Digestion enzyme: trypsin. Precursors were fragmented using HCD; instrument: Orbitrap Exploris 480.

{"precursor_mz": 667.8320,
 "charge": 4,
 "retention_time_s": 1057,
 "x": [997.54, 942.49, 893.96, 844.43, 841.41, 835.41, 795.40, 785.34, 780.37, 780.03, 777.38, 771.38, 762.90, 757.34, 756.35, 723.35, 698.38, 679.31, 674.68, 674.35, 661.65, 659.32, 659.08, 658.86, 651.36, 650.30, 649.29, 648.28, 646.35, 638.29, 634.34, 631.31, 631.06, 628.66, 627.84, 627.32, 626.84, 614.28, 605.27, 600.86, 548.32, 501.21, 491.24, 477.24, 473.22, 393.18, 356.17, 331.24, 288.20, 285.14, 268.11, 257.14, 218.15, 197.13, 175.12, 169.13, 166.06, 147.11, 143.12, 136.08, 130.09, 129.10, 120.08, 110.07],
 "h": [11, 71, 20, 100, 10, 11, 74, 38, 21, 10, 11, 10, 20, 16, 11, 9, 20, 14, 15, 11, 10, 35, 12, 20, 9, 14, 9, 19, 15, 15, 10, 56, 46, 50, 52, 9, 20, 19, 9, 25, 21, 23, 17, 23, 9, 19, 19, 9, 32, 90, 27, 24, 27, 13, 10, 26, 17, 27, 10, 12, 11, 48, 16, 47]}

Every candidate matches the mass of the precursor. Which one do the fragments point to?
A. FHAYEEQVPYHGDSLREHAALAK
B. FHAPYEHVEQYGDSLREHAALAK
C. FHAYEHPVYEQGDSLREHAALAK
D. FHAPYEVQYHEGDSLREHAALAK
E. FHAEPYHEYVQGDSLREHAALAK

Candidate C, FHAYEHPVYEQGDSLREHAALAK. b and y ions matched to peaks: 13 for A, 14 for B, 22 for C, 11 for D and 13 for E.

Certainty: very high
Annotated peaks: 110.07: imm H, 120.08: imm F, 129.10: y_1-H2O, 130.09: y_1-NH3, 136.08: imm Y, 147.11: y_1, 169.13: PV-CO internal, 197.13: PV internal, 218.15: y_2, 257.14: a_2, 285.14: b_2, 331.24: y_3, 356.17: b_3, 393.18: b_6++, 491.24: b_8++, 501.21: HAYE internal, 548.32: y_10++, 628.66: y_17+++, 631.06: y_22++++, 631.31: y_22++++ 13C, 634.34: y_12++, 648.28: b_5, 674.35: y_18+++, 674.68: y_18+++ 13C, 698.38: y_13++, 756.35: b_19+++, 762.90: y_14++, 780.03: b_20+++, 780.37: b_20+++ 13C, 785.34: b_6, 795.40: y_21+++, 841.41: b_22+++, 844.43: y_15++, 893.96: y_16++, 942.49: y_17++